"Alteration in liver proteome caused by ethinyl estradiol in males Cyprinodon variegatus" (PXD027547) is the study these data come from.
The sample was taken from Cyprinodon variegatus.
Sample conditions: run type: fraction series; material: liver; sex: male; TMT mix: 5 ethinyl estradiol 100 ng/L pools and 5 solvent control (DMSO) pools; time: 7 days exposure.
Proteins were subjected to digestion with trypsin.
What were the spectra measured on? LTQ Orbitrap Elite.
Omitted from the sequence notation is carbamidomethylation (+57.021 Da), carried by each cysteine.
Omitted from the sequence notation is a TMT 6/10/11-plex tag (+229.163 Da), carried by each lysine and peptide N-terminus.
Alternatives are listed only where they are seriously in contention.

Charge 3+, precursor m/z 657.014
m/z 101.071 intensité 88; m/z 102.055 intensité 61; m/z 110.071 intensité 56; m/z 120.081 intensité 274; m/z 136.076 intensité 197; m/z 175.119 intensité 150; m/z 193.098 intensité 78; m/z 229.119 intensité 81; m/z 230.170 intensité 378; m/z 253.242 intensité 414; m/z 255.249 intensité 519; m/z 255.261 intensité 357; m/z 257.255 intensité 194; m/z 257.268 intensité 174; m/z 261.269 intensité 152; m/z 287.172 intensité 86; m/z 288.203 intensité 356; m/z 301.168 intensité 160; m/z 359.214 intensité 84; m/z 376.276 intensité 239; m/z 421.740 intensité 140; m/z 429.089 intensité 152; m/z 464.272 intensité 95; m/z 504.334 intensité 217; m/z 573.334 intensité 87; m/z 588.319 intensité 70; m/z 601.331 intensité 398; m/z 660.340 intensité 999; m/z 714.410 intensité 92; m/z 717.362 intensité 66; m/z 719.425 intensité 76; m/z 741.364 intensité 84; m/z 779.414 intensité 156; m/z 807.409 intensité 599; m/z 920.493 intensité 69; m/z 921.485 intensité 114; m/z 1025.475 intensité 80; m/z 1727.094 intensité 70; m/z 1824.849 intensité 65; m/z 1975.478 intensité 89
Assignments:
  376.28 y1
  504.33 y2
  719.43 y4
  921.49 y6
  359.21 b1
  660.34 b4
  807.41 b5
  920.49 b6
  779.41 a5
  101.07 imm(Q)
  102.06 imm(E)
  120.08 imm(F)
  230.17 cleaved tag
Match: EVSDFIQDSSQQK (confidence 0.99)
Modified residues: only the fixed ones; Molecular formula: C79[13C]8H139N19[15N]2O30; Calculated mass: 1968.0206 Da; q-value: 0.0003; Protein match: Sperm-associated antigen 7 homolog (A0A3Q2C628); Position in protein: 55-67; Species: Cyprinodon variegatus